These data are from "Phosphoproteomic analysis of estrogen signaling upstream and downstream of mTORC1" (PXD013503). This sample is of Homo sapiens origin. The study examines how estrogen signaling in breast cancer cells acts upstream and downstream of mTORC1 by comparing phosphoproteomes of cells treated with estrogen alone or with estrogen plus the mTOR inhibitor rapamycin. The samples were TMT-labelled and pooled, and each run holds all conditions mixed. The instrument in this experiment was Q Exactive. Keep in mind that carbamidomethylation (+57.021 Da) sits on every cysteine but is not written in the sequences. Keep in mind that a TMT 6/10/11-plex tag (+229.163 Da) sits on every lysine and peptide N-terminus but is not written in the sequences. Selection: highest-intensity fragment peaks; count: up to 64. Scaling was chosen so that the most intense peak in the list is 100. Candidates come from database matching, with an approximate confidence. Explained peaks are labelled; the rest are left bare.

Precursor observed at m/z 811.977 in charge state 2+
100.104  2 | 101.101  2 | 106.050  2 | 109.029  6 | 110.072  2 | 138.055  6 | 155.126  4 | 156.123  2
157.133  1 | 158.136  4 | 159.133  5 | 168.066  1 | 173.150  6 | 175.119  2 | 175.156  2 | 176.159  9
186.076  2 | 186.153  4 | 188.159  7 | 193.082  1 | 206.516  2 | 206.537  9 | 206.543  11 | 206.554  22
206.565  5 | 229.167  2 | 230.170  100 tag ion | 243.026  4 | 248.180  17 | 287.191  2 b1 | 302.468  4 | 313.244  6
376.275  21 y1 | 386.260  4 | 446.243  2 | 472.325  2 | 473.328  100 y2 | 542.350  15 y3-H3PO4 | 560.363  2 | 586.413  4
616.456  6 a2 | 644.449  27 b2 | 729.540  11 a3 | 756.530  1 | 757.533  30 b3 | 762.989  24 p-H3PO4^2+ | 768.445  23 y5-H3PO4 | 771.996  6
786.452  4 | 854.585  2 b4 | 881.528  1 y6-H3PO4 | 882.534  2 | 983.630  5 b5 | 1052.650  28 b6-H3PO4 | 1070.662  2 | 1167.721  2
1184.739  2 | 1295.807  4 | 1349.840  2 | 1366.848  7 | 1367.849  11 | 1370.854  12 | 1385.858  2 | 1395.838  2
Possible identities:
  GKLPES[+79.9663]PK (99%)
PTMs: phosphorylation on S6 | Formula: C62[13C]12H127N13[15N]3O21P | Theoretical neutral mass: 1621.9413 Da | Share of listed intensity explained: 64% | Bonds covered: 7 of 7 | Protein match: Nucleolar transcription factor 1 (UBTF, P17480) | Position in protein: 479-486 | Organism: Homo sapiens | Order not shown by the fragments: none